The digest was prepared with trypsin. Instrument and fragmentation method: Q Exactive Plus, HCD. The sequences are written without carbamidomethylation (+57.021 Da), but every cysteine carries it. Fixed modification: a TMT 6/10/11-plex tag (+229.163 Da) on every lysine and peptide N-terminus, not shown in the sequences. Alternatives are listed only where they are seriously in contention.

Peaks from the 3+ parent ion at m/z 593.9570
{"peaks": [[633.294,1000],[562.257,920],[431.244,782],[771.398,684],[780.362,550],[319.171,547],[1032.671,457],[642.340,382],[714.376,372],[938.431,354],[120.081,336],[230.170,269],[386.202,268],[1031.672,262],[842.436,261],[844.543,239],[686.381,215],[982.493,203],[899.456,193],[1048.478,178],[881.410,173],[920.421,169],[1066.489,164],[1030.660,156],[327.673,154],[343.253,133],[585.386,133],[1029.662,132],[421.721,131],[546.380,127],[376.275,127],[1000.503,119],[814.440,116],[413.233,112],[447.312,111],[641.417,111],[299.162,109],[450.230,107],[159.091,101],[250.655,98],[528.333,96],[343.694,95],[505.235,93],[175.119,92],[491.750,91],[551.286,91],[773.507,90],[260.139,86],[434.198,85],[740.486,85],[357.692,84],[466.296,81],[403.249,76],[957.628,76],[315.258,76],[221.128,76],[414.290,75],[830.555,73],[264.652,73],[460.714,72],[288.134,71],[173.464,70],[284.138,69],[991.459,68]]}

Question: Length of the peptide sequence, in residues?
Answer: Residues: 17.

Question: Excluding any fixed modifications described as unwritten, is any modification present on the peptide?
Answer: No, none.

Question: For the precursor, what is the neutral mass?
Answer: In daltons, 1778.849, from (m/z − 1.00728) × 3.

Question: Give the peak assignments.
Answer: y1 +R 175.119, y3 +GS 319.171, y4 +D 434.198, y5 +A 505.235, y6 +G 562.257, y7 +A 633.294, y8 +F 780.362, y9 +T 881.410, y10 +G 938.431, y12 +GA 1066.489, b3 +GGS 431.244, b5 +PW 714.376, b6 +G 771.398, b7 +A 842.436, b8 +G 899.456, b9 +T 1000.503, y10-H2O 920.421, y10-H2O²⁺ 460.714, y11-H2O 991.459, y12-H2O 1048.478, b3-H2O 413.233, b9-H2O 982.493, a3 403.249, a5 686.381, a7 814.440, internal PW 284.138, immonium F 120.081, immonium W 159.091, intact tag 230.170

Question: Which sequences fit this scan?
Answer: GGSPWGAGTFAGADGSR 99%

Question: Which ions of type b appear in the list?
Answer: b3, b5, b6, b7, b8 and b9.

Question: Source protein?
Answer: Putative cytoplasm protein (CTHT_0055190, G0SBY0, Chaetomium thermophilum), residues 162 to 178.

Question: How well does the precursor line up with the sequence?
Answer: Referenced to the computed m/z of 593.9586, the error is -2.7 ppm.

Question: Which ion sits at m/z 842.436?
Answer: m/z 842.436 = b7; the first 7 residues (GGSPWGA), charge 1+.